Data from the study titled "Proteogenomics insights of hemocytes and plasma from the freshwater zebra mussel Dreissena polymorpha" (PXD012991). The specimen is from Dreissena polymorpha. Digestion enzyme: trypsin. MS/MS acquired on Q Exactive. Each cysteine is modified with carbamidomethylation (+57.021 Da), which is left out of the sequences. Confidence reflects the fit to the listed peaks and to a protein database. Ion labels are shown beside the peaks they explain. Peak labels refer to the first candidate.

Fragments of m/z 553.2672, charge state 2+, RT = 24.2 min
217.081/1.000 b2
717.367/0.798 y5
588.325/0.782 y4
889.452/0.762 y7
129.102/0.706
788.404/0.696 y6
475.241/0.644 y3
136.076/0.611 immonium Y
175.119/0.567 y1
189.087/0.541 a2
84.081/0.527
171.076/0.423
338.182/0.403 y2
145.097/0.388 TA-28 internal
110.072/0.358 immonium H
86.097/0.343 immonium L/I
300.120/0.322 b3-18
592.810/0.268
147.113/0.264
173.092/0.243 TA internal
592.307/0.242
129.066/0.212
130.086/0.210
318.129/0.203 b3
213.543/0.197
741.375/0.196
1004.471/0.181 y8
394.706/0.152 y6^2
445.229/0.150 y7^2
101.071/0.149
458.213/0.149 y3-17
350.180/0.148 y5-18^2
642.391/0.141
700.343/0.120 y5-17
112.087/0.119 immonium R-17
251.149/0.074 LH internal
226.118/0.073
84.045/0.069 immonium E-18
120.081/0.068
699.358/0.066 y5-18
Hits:
#1 TDTAELHYR, near certain
Chemical formula: C47H72N14O17; Mass error: -0.1 ppm; Matched intensity: 73%; Cleavages seen: 8 of 8; Measured neutral mass: 1104.520 Da; Order taken from the database: none